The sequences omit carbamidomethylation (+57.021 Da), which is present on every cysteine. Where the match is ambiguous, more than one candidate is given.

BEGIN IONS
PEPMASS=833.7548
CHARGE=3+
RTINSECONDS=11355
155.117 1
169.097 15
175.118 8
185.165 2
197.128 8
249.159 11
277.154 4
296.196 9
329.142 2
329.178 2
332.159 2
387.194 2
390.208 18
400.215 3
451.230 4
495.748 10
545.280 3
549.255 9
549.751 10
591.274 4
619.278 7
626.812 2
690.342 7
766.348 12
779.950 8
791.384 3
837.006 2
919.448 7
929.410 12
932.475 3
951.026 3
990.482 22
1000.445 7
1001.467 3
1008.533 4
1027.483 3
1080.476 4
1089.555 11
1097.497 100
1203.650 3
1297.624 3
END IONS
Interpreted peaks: [(169.097, "int. PA"), (175.118, "y1"), (197.128, "int. VP"), (249.159, "a2"), (277.154, "b2"), (329.178, "int. QVT"), (332.159, "int. PAY"), (390.208, "y3"), (400.215, "int. VTQA"), (549.255, "y9^2"), (591.274, "b5"), (619.278, "y5"), (690.342, "b6"), (766.348, "y6"), (791.384, "b7"), (919.448, "b8"), (929.410, "y7"), (990.482, "b9"), (1000.445, "y8"), (1080.476, "y9-NH3"), (1089.555, "b10"), (1097.497, "y9"), (1297.624, "y11")]
Putative peptide: YLGEQVTQAVITVPAYFNDSQR [99%]
Chemical formula: C112H171N29O36; Theoretical neutral mass: 2498.2442 Da; Backbone bonds with an ion: 15 of 21; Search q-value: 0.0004

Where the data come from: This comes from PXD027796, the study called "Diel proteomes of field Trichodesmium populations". Experimental condition: organism: Trichodesmium; material: colonies of mixed morphology; setting: open ocean surface, subtropical Atlantic; extract: SDS protein extract, tryptic digest. Enzyme used for proteolysis: trypsin. Source instrument: Q Exactive HF.